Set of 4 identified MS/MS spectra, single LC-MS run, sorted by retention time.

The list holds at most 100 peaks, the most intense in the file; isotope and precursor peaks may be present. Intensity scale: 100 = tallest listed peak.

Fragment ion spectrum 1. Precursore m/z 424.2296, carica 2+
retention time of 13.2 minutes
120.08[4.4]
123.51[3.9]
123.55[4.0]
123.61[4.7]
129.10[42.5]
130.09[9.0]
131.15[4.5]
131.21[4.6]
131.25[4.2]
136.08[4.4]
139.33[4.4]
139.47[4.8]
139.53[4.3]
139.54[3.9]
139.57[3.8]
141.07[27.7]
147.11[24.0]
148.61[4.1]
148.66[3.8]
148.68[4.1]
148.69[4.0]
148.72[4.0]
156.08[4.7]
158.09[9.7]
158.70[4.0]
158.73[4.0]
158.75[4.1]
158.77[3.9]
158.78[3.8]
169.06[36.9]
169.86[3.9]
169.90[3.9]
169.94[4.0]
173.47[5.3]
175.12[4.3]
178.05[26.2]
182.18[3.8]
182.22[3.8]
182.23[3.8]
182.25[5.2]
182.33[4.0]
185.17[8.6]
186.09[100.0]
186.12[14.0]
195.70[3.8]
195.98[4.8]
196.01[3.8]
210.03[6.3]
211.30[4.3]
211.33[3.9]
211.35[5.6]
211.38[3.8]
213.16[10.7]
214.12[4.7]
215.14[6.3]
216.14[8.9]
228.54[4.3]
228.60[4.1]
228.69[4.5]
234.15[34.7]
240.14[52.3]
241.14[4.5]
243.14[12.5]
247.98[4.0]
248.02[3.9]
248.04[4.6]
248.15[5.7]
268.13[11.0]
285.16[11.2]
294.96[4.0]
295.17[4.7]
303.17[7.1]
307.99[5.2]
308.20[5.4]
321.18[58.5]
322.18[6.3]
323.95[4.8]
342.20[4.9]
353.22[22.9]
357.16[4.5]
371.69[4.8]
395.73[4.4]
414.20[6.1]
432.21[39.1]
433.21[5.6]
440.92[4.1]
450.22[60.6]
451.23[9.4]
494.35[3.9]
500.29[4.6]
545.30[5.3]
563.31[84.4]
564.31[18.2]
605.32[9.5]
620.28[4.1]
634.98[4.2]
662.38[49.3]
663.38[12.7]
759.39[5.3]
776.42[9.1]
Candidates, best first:
  ANVLESSK, probability 0.99
Calculated monoisotopic mass: 846.4447 Da
Mass error: -0.1 ppm
Matched intensity: 63%
Protein's organism: Kuenenia stuttgartiensis
Fragment assignments: {"186.09": "b2", "563.31": "y5", "450.22": "y4", "321.18": "y3", "662.38": "y6", "129.10": "y1-H2O", "432.21": "y4-H2O", "169.06": "b2-NH3", "234.15": "y2", "147.11": "y1", "564.31": "y5 isotope", "186.12": "internal-NV-CO", "663.38": "y6 isotope", "243.14": "internal-LE", "285.16": "b3", "268.13": "b3-NH3", "213.16": "internal-VL", "158.09": "a2", "451.23": "y4 isotope", "776.42": "y7", "130.09": "y1-NH3", "216.14": "y2-H2O", "185.17": "internal-VL-CO", "303.17": "y3-H2O", "322.18": "y3 isotope", "215.14": "internal-LE-CO", "433.21": "y4-H2O isotope", "545.30": "y5-H2O", "759.39": "y7-NH3", "342.20": "internal-VLE", "214.12": "internal-NV"}

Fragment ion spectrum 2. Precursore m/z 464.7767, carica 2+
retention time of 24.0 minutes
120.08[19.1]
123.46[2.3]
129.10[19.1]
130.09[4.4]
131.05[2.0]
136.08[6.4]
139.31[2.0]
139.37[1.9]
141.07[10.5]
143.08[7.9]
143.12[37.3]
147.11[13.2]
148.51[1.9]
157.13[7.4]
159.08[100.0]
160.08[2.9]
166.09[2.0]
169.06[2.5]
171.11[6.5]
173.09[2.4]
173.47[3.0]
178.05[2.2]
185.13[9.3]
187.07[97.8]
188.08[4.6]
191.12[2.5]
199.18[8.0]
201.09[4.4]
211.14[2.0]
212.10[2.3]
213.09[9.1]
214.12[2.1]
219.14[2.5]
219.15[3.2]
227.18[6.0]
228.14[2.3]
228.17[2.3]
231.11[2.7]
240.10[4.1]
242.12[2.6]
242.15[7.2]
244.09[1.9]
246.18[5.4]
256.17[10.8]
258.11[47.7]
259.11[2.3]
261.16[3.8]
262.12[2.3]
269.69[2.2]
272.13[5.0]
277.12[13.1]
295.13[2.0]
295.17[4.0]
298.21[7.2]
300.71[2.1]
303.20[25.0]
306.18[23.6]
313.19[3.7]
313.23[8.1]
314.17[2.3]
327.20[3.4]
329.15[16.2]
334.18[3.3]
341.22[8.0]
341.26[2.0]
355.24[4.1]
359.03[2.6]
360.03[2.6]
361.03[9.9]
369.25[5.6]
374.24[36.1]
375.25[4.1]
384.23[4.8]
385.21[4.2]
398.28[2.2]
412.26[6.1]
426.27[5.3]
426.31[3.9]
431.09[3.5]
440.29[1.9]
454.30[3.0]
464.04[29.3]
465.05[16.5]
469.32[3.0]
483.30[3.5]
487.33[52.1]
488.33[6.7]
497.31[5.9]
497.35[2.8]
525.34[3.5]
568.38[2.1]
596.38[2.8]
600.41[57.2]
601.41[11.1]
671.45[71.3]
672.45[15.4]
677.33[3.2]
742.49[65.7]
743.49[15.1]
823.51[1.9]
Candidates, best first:
  DAAAILAGVK, probability 0.99
Calculated monoisotopic mass: 927.5389 Da
Mass error: -0.1 ppm
Matched intensity: 70%
Protein's organism: Kuenenia stuttgartiensis
Fragment assignments: {"159.08": "a2", "187.07": "b2", "671.45": "y7", "742.49": "y8", "600.41": "y6", "487.33": "y5", "258.11": "b3", "374.24": "y4", "303.20": "y3", "129.10": "y1-H2O", "329.15": "b4", "672.45": "y7 isotope", "743.49": "y8 isotope", "147.11": "y1", "601.41": "y6 isotope", "256.17": "internal-AAI", "185.13": "internal-AI", "341.22": "internal-LAGV", "199.18": "internal-IL-CO", "143.08": "internal-AA", "157.13": "internal-AI-CO", "298.21": "internal-AIL", "242.15": "internal-LAG", "488.33": "y5 isotope", "227.18": "internal-IL", "369.25": "internal-AAIL", "246.18": "y2", "188.08": "b2 isotope", "130.09": "y1-NH3", "375.25": "y4 isotope", "240.10": "b3-H2O", "355.24": "internal-ILAG", "327.20": "internal-AAAI", "160.08": "a2 isotope", "169.06": "b2-H2O", "259.11": "b3 isotope", "228.14": "internal-AGV", "228.17": "y2-H2O", "300.71": "y6 2+", "214.12": "internal-AAA"}

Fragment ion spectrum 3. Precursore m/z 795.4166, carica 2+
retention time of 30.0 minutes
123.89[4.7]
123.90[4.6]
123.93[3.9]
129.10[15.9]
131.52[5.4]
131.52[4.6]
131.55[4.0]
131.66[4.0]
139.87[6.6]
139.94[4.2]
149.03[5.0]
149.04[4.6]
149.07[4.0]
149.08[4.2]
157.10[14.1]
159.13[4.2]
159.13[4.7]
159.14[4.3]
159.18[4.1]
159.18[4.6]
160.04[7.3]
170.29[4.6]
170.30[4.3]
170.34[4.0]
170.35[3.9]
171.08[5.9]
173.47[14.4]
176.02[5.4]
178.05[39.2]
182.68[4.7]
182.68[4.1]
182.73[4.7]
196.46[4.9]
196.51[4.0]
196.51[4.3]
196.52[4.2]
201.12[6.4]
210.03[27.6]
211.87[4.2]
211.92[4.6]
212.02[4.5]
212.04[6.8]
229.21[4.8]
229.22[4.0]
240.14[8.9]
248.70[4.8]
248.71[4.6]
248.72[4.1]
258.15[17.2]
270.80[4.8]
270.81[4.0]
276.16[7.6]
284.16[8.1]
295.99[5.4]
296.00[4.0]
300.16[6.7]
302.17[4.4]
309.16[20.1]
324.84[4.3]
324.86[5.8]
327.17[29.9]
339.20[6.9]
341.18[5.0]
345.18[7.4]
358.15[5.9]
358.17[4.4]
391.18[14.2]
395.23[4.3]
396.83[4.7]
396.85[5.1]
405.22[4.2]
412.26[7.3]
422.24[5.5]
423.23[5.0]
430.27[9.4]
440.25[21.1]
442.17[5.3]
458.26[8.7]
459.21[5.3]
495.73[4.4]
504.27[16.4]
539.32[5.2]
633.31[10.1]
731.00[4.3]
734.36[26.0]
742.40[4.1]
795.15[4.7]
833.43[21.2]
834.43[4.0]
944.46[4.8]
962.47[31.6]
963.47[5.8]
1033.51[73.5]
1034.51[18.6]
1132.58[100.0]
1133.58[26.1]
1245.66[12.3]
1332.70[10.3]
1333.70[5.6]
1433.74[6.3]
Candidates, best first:
  GVTSIVAEVTELDEK, probability 0.99
Calculated monoisotopic mass: 1588.8196 Da
Mass error: -0.6 ppm
Matched intensity: 58%
Protein's organism: Kuenenia stuttgartiensis
Fragment assignments: {"1132.58": "y10", "1033.51": "y9", "962.47": "y8", "327.17": "b4-H2O", "1133.58": "y10 isotope", "734.36": "y6", "833.43": "y7", "440.25": "b5-H2O", "1034.51": "y9 isotope", "258.15": "b3", "504.27": "y4", "129.10": "a2", "391.18": "y3", "157.10": "b2", "1245.66": "y11", "1332.70": "y12", "633.31": "y5", "430.27": "a5", "240.14": "b3-H2O", "458.26": "b5", "284.16": "internal-TSI-H2O", "276.16": "y2", "345.18": "b4", "300.16": "internal-VAE", "201.12": "internal-VT", "1433.74": "y13", "963.47": "y8 isotope", "1333.70": "y12 isotope", "459.21": "internal-EVTE", "539.32": "b6-H2O", "944.46": "y8-H2O", "302.17": "internal-TSI", "834.43": "y7 isotope"}

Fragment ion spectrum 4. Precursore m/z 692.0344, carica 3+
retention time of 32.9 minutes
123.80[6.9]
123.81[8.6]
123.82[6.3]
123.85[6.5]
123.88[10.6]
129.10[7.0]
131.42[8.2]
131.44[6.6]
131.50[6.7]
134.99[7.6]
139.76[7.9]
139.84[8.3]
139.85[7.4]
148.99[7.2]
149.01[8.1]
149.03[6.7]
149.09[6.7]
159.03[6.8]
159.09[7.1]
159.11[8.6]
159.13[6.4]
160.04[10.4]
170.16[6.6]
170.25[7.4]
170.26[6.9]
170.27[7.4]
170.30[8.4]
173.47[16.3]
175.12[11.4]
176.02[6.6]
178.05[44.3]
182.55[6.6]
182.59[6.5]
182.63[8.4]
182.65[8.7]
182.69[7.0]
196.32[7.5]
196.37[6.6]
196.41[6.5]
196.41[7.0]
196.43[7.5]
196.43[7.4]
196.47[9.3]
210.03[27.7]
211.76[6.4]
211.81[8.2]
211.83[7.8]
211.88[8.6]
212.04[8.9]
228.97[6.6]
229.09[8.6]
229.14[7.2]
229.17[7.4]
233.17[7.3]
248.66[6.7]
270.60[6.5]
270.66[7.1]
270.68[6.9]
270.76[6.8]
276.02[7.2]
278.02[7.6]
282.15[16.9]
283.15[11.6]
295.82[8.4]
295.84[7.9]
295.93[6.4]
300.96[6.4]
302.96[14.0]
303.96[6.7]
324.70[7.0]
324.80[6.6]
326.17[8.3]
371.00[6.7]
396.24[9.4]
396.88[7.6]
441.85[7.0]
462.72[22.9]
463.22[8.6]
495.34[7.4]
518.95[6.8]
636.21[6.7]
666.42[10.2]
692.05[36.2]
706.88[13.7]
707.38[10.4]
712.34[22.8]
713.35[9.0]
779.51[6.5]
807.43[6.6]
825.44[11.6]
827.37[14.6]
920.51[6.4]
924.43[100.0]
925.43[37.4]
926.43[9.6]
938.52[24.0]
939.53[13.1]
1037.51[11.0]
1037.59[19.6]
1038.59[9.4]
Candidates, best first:
  EEIKPLDIVIPDQFFDR, probability 0.90
Calculated monoisotopic mass: 2073.0783 Da
Mass error: +1.5 ppm
Matched intensity: 32%
Fragment assignments: {"924.43": "y7", "925.43": "y7 isotope", "938.52": "b8", "462.72": "y7 2+", "712.34": "y5", "1037.59": "b9", "827.37": "y6", "939.53": "b8 isotope", "825.44": "b7", "175.12": "y1", "1037.51": "y8", "926.43": "y7 2nd isotope", "1038.59": "b9 isotope", "713.35": "y5 isotope", "463.22": "y7 2+ isotope", "326.17": "internal-PLD", "807.43": "b7-H2O", "920.51": "b8-H2O"}

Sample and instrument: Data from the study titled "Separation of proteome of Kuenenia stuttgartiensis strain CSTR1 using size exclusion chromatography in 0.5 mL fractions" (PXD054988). The sample material stems from Candidatus Kuenenia stuttgartensis. Conditions of this sample: run type: fraction series; strain: CSTR1; material: cell extract; extract: size exclusion fraction F17 (0.5 mL); fraction: F17. Digest: trypsin. Instrument: Orbitrap Fusion; fragmentation: HCD.